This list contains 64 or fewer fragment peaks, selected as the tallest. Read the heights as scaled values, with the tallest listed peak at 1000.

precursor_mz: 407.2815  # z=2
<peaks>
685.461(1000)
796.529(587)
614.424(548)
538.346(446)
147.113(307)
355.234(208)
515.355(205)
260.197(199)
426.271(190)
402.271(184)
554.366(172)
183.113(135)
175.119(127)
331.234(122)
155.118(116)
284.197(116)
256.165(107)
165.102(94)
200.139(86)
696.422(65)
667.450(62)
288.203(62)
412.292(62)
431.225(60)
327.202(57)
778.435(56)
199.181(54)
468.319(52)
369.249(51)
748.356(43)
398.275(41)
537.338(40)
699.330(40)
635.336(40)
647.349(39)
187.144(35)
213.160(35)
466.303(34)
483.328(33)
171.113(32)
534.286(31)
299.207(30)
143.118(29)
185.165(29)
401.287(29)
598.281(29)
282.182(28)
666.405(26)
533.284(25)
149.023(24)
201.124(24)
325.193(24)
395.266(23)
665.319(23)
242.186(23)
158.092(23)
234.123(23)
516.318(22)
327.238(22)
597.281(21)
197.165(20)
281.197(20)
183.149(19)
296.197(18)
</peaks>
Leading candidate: KAVLAALK (prob. 0.99)
Modifications: none
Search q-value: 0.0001
From protein: Valine--tRNA ligase (Vars1, Q9Z1Q9)
Residues: 637-644
Observed mass: 812.548 Da
Interpreted peaks: 147.11 (y1); 260.20 (y2); 331.23 (y3); 402.27 (y4); 515.36 (y5); 614.42 (y6); 685.46 (y7); 200.14 (b2); 299.21 (b3); 412.29 (b4); 483.33 (b5); 554.37 (b6); 667.45 (b7); 242.19 (y2-H2O); 183.11 (b2-NH3); 281.20 (b3-H2O); 282.18 (b3-NH3); 395.27 (b4-NH3); 466.30 (b5-NH3); 537.34 (b6-NH3); 398.28 (p-H2O++); 143.12 (internal-AV-CO); 171.11 (internal-AV); 185.17 (internal-VL-CO); 213.16 (internal-VL); 256.17 (internal-LAA); 284.20 (internal-AVL); 355.23 (internal-AVLA); 369.25 (internal-LAAL)

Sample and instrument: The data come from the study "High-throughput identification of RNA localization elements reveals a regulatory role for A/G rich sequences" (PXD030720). The material is from Mus musculus. Protein digestion was performed with trypsin. Run on Q Exactive HF. Peaks come from MaxQuant's processed lists, in which most multiply charged fragments are given as 1+.